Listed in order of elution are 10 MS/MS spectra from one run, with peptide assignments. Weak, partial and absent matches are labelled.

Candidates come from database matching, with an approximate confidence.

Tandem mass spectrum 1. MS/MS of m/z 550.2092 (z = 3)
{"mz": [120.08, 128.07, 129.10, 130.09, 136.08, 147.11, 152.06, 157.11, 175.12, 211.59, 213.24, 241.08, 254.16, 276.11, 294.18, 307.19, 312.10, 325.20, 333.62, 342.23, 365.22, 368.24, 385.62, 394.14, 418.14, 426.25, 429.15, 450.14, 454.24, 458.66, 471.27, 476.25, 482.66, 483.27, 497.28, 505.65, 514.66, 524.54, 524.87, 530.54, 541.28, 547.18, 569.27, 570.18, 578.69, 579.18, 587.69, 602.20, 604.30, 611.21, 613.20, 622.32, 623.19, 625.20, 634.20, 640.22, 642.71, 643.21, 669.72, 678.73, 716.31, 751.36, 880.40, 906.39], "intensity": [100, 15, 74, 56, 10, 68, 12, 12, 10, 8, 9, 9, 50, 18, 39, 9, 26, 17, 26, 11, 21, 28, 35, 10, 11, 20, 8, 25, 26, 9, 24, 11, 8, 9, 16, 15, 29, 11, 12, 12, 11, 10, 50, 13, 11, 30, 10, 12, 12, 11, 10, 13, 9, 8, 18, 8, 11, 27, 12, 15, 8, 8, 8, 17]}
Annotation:
* 147.11 = y1
* 294.18 = y2
* 365.22 = y3
* 622.32 = y5
* 751.36 = y6
* 254.16 = b2
* 325.20 = b3
* 454.24 = b4
* 569.27 = b5
* 716.31 = b6
* 642.71 = b10 2+
* 129.10 = y1-H2O
* 130.09 = y1-NH3
* 476.25 = y4-NH3
* 307.19 = b3-H2O
* 426.25 = a4
* 120.08 = imm. F
Peptide: RPAEDM(ox)EEEQAFK, carrying an iron(III) ion in place of three protons (+52.911 Da) at an undetermined site
Assignment confidence: 0.90

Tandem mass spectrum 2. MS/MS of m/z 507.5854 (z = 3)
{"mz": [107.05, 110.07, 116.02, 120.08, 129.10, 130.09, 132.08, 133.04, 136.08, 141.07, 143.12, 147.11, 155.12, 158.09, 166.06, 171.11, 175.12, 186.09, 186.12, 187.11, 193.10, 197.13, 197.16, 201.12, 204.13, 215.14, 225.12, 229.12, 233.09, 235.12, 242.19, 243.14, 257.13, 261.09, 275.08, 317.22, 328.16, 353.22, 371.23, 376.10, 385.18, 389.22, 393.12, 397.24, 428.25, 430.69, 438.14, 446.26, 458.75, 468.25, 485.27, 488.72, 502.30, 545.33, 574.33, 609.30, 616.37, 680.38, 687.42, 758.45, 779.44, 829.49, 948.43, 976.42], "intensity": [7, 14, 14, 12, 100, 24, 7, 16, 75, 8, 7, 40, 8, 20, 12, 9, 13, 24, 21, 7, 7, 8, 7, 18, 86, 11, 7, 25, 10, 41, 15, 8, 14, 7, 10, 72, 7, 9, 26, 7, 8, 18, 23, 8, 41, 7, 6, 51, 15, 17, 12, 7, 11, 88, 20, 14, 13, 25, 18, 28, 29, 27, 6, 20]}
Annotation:
* 147.11 = y1
* 204.13 = y2
* 317.22 = y3
* 446.26 = y4
* 545.33 = y5
* 616.37 = y6
* 242.19 = b2
* 371.23 = b3
* 485.27 = b4
* 976.42 = b8
* 488.72 = b8 2+
* 129.10 = y1-H2O
* 130.09 = y1-NH3
* 186.12 = y2-H2O
* 187.11 = y2-NH3
* 428.25 = y4-H2O
* 353.22 = b3-H2O
* 468.25 = b4-NH3
* 948.43 = a8
* 143.12 = internal-AV-CO
* 171.11 = internal-AV
* 201.12 = internal-VE-CO
* 215.14 = internal-LE-CO
* 225.12 = internal-LE-H2O
* 229.12 = internal-VE
* 233.09 = internal-N(-nh3)Y-CO
* 243.14 = internal-LE
* 261.09 = internal-N(-nh3)Y
* 275.08 = internal-NC(cam)
* 133.04 = imm. C(cam)
* 136.08 = imm. Y
Peptide: KLENC(cam)N(-nh3)YAVELGK
Assignment confidence: 0.75
Alternatives: another sequence or form - 0.25

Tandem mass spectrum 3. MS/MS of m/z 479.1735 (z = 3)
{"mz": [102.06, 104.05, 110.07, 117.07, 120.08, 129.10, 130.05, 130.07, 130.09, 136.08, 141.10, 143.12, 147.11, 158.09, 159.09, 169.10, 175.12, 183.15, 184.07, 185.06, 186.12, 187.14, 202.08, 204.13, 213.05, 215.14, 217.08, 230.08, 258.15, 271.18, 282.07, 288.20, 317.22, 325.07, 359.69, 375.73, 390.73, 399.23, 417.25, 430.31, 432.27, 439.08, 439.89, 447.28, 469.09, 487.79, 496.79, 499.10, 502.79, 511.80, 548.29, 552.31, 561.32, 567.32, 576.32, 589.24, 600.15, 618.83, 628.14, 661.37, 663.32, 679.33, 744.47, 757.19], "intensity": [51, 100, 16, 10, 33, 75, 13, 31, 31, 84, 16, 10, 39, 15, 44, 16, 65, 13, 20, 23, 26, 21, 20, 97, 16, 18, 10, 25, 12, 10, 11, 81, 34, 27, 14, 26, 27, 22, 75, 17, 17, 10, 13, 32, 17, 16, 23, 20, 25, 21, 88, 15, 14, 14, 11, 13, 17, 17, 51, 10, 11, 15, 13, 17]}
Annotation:
* 175.12 = y1
* 288.20 = y2
* 417.25 = y3
* 548.29 = y4
* 679.33 = y5
* 499.10 = b5
* 628.14 = b6
* 757.19 = b7
* 158.09 = y1-NH3
* 271.18 = y2-NH3
* 399.23 = y3-H2O
* 117.07 = a2
* 600.15 = a6
* 102.06 = imm. E
* 104.05 = imm. M
Peptide: GSVSDEEMMELR and an iron(III) ion in place of three protons (+52.911 Da), position not fixed by the fragments
Assignment confidence: 0.90

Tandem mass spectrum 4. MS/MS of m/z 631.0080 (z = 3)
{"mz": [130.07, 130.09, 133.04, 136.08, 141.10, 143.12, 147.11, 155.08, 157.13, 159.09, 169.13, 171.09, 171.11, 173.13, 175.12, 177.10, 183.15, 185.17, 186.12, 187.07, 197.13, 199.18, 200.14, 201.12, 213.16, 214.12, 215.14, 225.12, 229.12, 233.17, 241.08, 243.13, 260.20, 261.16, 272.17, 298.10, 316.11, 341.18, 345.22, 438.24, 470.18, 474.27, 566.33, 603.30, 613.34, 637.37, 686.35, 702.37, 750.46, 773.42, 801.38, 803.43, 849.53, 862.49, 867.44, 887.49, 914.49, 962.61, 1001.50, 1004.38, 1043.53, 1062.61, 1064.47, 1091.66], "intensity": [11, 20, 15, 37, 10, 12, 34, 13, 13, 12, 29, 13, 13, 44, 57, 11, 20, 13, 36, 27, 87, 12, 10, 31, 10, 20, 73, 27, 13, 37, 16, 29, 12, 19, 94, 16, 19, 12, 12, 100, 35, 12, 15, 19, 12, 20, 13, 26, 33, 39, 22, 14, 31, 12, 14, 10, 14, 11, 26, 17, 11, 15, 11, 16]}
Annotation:
* 147.11 = y1
* 341.18 = y3
* 171.09 = y3 2+
* 438.24 = y4
* 566.33 = y5
* 637.37 = y6
* 750.46 = y7
* 849.53 = y8
* 962.61 = y9
* 1091.66 = y10
* 243.13 = b2
* 130.09 = y1-NH3
* 225.12 = b2-H2O
* 215.14 = a2
* 298.10 = internal-EGE-H2O
* 316.11 = internal-EGE
Peptide: EIEGEEIEIVLAKPPD(-h2o)K
Assignment confidence: 0.85
Alternatives: another sequence or form - 0.15
Explained intensity: 31% | Bonds covered: 10 of 16

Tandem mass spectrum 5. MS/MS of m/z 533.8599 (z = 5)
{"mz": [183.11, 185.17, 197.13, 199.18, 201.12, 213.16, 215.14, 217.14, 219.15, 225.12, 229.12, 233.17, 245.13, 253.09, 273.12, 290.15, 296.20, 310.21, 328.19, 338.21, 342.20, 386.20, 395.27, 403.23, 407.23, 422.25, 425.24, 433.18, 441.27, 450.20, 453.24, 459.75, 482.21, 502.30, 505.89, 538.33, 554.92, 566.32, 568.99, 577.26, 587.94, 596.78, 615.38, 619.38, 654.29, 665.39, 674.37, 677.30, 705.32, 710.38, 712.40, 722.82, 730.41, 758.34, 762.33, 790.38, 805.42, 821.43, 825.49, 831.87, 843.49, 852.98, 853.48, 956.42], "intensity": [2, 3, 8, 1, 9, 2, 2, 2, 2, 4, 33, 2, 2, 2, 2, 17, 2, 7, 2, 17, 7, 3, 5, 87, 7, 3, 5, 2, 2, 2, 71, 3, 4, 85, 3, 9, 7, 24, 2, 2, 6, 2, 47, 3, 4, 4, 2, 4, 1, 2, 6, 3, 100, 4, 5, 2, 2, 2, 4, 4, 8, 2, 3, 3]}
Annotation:
* 577.26 = y5
* 705.32 = y6
* 762.33 = y7
* 450.20 = y8 2+
* 956.42 = y9
* 596.78 = y11 2+
* 654.29 = y12 2+
* 722.82 = y13 2+
* 482.21 = y13 3+
* 758.34 = y14 2+
* 505.89 = y14 3+
* 831.87 = y15 2+
* 554.92 = y15 3+
* 587.94 = y16 3+
* 245.13 = b2
* 677.30 = b6
* 790.38 = b7
* 217.14 = a2
Peptide: MLM(ox)GLDLLVFAHDHVGHGQSEGER as its M+1 isotope
Assignment confidence: 0.75
Alternatives: M(ox)LMGLDLLVFAHDHVGHGQSEGER as its M+1 isotope - 0.15
Localization is not certain.

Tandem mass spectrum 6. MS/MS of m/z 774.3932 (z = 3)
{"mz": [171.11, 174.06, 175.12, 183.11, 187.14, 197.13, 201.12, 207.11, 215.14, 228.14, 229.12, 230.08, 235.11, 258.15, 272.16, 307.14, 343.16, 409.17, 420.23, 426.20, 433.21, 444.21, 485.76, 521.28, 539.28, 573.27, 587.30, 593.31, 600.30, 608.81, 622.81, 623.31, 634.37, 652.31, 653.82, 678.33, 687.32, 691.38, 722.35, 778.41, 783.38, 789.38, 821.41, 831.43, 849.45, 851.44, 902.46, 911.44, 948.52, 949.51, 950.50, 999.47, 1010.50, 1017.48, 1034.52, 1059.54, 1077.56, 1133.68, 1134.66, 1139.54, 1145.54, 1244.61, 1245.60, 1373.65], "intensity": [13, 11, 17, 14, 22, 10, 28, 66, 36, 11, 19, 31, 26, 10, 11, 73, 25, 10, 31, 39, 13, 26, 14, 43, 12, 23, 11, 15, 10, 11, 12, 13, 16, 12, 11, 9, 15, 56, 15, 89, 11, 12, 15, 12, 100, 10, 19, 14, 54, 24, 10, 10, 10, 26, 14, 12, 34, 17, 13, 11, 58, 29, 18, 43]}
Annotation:
* 307.14 = y2
* 420.23 = y3
* 521.28 = y4
* 634.37 = y5
* 691.38 = y6
* 778.41 = y7
* 849.45 = y8
* 948.52 = y9
* 1077.56 = y10
* 539.28 = y10 2+
* 235.11 = b2
* 652.31 = b5
* 789.38 = b6
* 902.46 = b7
* 1017.48 = b8
* 1145.54 = b9
* 573.27 = b9 2+
* 1244.61 = b10
* 622.81 = b10 2+
* 1373.65 = b11
* 687.32 = b11 2+
* 831.43 = y8-H2O
* 999.47 = b8-H2O
* 678.33 = b11-H2O 2+
* 207.11 = a2
* 171.11 = internal-VA
* 187.14 = internal-LT-CO
* 197.13 = internal-LT-H2O
* 201.12 = internal-LD-CO
* 215.14 = internal-LT
* 228.14 = internal-QV
* 229.12 = internal-LD
* 258.15 = internal-VAS
* 272.16 = internal-GLT
* 343.16 = internal-DQV
* 623.31 = b10 2+ 13C
Peptide: AYW(kyn)QVHLDQVEVASGLTLC(cam)K
Assignment confidence: 0.85
Alternatives: another sequence or form - 0.15
Explained intensity: 72% | Bonds covered: 15 of 19

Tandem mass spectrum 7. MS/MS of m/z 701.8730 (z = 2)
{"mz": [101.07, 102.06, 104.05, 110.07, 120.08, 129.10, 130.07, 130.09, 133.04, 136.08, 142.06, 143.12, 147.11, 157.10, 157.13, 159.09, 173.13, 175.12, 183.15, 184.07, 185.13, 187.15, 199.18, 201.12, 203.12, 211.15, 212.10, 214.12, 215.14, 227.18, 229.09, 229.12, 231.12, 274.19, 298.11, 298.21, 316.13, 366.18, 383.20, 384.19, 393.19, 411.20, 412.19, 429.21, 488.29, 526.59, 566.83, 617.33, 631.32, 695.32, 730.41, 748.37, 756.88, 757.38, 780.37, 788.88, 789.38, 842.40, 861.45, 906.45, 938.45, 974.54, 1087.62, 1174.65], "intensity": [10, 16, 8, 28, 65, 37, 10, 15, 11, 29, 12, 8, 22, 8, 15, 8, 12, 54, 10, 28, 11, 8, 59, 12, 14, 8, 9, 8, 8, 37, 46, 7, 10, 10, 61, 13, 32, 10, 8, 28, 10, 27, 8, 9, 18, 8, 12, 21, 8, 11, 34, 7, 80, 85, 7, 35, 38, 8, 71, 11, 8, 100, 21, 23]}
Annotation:
* 175.12 = y1
* 488.29 = y4
* 617.33 = y5
* 730.41 = y6
* 861.45 = y7
* 974.54 = y8
* 1087.62 = y9
* 1174.65 = y10
* 229.09 = b2
* 316.13 = b3
* 429.21 = b4
* 298.11 = b3-H2O
* 411.20 = b4-H2O
* 412.19 = b4-NH3
* 102.06 = imm. E
* 104.05 = imm. M
Peptide: (cam)-GNSIIMLEALER
Assignment confidence: 0.65
Alternatives: another sequence or form - 0.35

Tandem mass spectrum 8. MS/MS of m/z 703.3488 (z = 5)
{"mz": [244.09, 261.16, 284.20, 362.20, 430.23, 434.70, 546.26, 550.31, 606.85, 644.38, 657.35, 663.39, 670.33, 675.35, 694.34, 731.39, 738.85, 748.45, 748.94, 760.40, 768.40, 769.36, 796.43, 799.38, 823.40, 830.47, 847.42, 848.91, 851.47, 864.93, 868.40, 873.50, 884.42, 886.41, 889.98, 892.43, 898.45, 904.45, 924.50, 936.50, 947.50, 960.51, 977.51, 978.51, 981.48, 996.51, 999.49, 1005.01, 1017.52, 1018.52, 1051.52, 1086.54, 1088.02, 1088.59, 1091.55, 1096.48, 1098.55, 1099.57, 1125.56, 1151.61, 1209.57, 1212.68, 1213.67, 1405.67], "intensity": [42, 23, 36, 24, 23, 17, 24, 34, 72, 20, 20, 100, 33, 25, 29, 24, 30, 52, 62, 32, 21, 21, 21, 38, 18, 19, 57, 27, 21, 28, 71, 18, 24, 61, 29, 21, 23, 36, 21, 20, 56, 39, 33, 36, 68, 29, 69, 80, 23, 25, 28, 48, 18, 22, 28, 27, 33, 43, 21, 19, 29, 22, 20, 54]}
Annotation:
* 261.16 = y2
* 362.20 = y3
* 796.43 = y7
* 550.31 = y9 2+
* 1212.68 = y10
* 606.85 = y10 2+
* 663.39 = y11 2+
* 748.45 = y13 2+
* 889.98 = y16 2+
* 947.50 = y17 2+
* 1005.01 = y18 2+
* 1086.54 = y19 2+
* 981.48 = y26 3+
* 670.33 = b6
* 799.38 = b7
* 886.41 = b8
* 999.49 = b9
* 1098.55 = b10
* 996.51 = y18-NH3 2+
* 868.40 = b8-H2O
* 434.70 = b8-H2O 2+
* 244.09 = internal-NE
* 284.20 = internal-GII
* 748.94 = y13 2+ 13C
Peptide: FAHTNVESLVNEYDDN(-nh3)GEGIILFRPSHLTNK
Assignment confidence: 0.70
Alternatives: another sequence or form - 0.30

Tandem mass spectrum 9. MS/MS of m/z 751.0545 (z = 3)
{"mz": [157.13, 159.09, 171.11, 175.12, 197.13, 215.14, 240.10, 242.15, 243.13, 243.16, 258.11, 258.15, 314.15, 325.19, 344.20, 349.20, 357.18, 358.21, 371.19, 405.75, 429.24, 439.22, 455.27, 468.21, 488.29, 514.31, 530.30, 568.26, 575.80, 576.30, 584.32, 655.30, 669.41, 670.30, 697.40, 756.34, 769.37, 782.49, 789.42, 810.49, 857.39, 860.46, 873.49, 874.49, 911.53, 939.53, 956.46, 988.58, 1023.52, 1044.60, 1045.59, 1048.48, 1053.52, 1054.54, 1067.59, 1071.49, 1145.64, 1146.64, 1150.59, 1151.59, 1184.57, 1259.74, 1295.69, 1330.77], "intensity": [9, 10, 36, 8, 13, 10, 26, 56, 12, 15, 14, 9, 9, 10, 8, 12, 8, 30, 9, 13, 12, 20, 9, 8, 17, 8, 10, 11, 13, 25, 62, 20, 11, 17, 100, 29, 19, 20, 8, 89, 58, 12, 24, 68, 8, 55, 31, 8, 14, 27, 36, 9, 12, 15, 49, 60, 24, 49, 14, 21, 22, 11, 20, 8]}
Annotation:
* 439.22 = y3
* 568.26 = y4
* 655.30 = y5
* 756.34 = y6
* 857.39 = y7
* 956.46 = y8
* 1071.49 = y9
* 1184.57 = y10
* 455.27 = b3
* 584.32 = b4
* 697.40 = b5
* 349.20 = b5 2+
* 810.49 = b6
* 405.75 = b6 2+
* 939.53 = b7
* 1067.59 = b8
* 1295.69 = b10
* 258.15 = y2-H2O
* 769.37 = y13-NH3 2+
* 669.41 = a5
* 782.49 = a6
* 911.53 = a7
* 215.14 = internal-EI-CO
* 240.10 = internal-QE-H2O
* 242.15 = internal-IQ
* 243.13 = internal-EI
* 258.11 = internal-QE
* 357.18 = internal-QLD
* 371.19 = internal-IQE
Peptide: (cam)-RIQEIIEQLDVTTSEYEK
Assignment confidence: 0.65
Alternatives: another sequence or form - 0.35

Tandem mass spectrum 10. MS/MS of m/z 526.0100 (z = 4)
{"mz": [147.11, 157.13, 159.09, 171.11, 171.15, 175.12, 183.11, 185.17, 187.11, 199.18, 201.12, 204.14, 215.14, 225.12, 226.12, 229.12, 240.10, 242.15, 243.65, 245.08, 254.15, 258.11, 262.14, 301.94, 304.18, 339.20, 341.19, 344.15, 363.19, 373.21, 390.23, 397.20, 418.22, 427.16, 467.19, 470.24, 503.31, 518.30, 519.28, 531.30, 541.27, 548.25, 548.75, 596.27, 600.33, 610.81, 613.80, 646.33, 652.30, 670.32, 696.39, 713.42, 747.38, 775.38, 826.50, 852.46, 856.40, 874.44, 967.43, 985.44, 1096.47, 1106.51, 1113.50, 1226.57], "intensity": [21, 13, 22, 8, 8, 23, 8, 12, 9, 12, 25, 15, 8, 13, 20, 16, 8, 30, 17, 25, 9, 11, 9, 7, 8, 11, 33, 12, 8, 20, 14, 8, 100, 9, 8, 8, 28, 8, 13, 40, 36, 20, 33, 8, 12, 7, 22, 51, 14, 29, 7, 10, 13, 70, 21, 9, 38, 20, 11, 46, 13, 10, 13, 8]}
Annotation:
* 147.11 = y1
* 204.14 = y2
* 341.19 = y3
* 470.24 = y4
* 541.27 = y5
* 670.32 = y6
* 856.40 = y7
* 985.44 = y8
* 1113.50 = y9
* 1226.57 = y10
* 613.80 = y10 2+
* 304.18 = b2
* 418.22 = b3
* 531.30 = b4
* 646.33 = b5
* 775.38 = b6
* 874.44 = b7
* 187.11 = y2-NH3
* 652.30 = y6-H2O
* 967.43 = y8-H2O
* 1096.47 = y9-NH3
* 548.25 = y9-H2O 2+
* 390.23 = a3
* 503.31 = a4
* 747.38 = a6
* 201.12 = internal-ID-CO
* 229.12 = internal-ID
* 240.10 = internal-QE-H2O
* 242.15 = internal-LQ
* 245.08 = internal-DE
* 258.11 = internal-QE
* 344.15 = internal-DEV
* 467.19 = internal-EAEH
* 159.09 = imm. W
* 548.75 = y9-H2O 2+ 13C
Peptide: RFNIDEVLQEWEAEHGK as its M+1 isotope
Assignment confidence: 0.99
Explained intensity: 73% | Bonds covered: 15 of 16

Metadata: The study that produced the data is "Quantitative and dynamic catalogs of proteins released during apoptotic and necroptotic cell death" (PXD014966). The sample was prepared from Homo sapiens. Experimental condition: time: 7 h; method: label-free. Protease: trypsin. Fragmentation mode: HCD.